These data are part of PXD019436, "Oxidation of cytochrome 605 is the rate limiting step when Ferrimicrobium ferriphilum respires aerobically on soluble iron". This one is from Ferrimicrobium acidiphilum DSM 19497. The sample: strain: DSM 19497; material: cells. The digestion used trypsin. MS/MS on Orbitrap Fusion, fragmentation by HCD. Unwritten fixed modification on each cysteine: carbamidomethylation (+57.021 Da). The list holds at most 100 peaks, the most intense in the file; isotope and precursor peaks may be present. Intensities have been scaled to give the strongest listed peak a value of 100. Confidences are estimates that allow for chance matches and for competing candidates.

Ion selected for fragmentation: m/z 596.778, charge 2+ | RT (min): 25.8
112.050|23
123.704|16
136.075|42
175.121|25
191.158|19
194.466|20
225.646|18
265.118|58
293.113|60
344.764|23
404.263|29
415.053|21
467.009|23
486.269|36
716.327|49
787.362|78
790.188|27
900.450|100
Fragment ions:
  136.075 imm Y
  175.121 y1
  265.118 a2
  293.113 b2
  486.269 y4
  716.327 y6
  787.362 y7
  900.450 y8
Matches: {"YEIADDVPDR": "very high"}
Explained intensity: 67%
Bonds covered: 5 of 9
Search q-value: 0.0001
Source protein: 6-phosphogluconolactonase (pgl, A0A0D8FY26)
Protein positions: 6-15
Precursor neutral mass: 1191.541 Da
Specificity: one end was not made by the enzyme